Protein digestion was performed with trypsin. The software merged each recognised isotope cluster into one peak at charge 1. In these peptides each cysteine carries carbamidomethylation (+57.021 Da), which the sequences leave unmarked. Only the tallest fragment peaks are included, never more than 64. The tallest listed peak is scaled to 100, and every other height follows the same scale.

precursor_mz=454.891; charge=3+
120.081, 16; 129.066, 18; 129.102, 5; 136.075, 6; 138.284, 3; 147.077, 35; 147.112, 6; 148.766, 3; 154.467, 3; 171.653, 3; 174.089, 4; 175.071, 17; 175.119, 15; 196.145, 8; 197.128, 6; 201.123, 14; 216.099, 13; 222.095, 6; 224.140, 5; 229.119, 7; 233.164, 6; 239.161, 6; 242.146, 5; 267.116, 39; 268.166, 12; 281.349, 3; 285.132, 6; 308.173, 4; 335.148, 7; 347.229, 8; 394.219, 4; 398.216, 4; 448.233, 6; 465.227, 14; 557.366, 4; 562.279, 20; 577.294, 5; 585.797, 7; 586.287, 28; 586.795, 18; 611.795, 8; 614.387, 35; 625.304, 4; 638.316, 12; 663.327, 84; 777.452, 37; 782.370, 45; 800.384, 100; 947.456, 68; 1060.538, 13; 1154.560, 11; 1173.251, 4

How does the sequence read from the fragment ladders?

The neutral mass of the precursor (m/z 454.891, 3+) is 1361.651 Da.

y series | from C-terminus | start H2O + H+ (19.018):
y1 175.119: +156.101 = R
y2 335.148: +160.029 = C(+57.02)
y3 448.233: +113.085 = L/I
y4 562.279: +114.046 = N
y5 663.327: +101.048 = T
y6 800.384: +137.057 = H
y7 947.456: +147.072 = F
y8 1060.538: +113.082 = L/I
Last y -> MH+ (whole peptide): 302.12 = residues not identified by this step

Partial sequence: [gap 302.12]LFHTNLCR. Leu and Ile weigh the same, so both are written L.

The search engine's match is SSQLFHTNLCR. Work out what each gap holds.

302.12: SSQ, 302.123 by calculation
The whole peptide comes to 1361.651 Da, against 1361.651 measured.

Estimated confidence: 99%
Peak identities:
175.119  y1 +R
335.148  y2 +C
448.233  y3 +L
562.279  y4 +N
663.327  y5 +T
800.384  y6 +H
947.456  y7 +F
1060.538  y8 +L
638.316  y10++ +SQ
175.071  b2 +SS
782.370  y6-H2O
465.227  y7-H2O++
585.797  y9-H2O++
586.287  y9-NH3++
147.077  a2
216.099  internal SQ
398.216  internal LFH
120.081  immonium F